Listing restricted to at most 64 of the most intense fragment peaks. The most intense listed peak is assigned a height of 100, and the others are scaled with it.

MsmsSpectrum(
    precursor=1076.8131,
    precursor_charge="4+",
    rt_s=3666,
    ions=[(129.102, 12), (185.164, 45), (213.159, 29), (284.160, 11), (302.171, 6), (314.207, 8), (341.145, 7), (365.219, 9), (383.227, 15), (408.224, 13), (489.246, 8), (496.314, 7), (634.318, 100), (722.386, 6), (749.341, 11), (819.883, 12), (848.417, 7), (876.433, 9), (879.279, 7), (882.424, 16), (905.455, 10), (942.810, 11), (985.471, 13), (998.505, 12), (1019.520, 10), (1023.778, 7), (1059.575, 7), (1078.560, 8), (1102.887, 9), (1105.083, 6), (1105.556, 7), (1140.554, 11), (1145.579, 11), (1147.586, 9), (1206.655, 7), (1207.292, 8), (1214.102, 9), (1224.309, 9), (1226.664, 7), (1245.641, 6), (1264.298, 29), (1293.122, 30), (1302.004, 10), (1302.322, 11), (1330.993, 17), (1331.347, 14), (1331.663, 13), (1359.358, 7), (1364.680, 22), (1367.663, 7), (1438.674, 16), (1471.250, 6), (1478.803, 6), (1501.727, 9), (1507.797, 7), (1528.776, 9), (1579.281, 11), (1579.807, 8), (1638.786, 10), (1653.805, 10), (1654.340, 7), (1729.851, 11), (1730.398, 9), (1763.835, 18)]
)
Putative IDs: {"VLTSLGDAIKHLDDLKGTFAQLSELHC(+57.02)DKLHVDPENFK": "near certain"}
Modified residues: carbamidomethylation on C27; Molecular formula: C191H303N51O60S; Explained intensity: 66%; Backbone bonds with an ion: 20 of 37; Protein: Hemoglobin subunit gamma-2 (HBG2, P69892); Location: 68-105; Protein's organism: Homo sapiens; Residues whose order the peaks leave open: V1-L2, G6-I9, H11-D13, L15-K16, G17-T18, A20-E24, C27-D28, K29-L30, P34-E35, N36-K38
Interpreted peaks: [(129.102, "y1-H2O"), (185.164, "a2"), (213.159, "b2"), (284.160, "int LTS-H2O"), (302.171, "int LTS"), (314.207, "b3"), (341.145, "int PEN"), (383.227, "b4-H2O"), (408.224, "y3"), (496.314, "b5-H2O"), (634.318, "y5"), (749.341, "y6"), (819.883, "y13²⁺"), (848.417, "y7"), (876.433, "y14²⁺"), (942.810, "y24³⁺"), (985.471, "y8"), (998.505, "y35⁴⁺"), (1102.887, "y28³⁺"), (1140.554, "y19²⁺"), (1145.579, "y29³⁺"), (1214.102, "y20²⁺"), (1224.309, "b33³⁺"), (1226.664, "y10"), (1264.298, "y33³⁺"), (1293.122, "y22²⁺"), (1302.004, "y34³⁺"), (1330.993, "y35³⁺"), (1364.680, "y36³⁺"), (1471.250, "y25²⁺"), (1478.803, "b14"), (1501.727, "y12"), (1638.786, "y13"), (1653.805, "y28²⁺")]

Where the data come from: The sample was obtained from Homo sapiens. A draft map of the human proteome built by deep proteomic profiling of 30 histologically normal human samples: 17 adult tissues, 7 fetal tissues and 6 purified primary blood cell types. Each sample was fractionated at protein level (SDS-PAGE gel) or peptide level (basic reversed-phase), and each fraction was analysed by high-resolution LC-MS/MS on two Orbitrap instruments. Sample conditions: clinical group: histologically normal; time: fetal; material: heart; extract: basic reversed-phase peptide fractionation; method: basic reversed-phase fractionation, LTQ Orbitrap Elite; fraction: 16. The sample was digested using trypsin. The peptide ions were fragmented by HCD.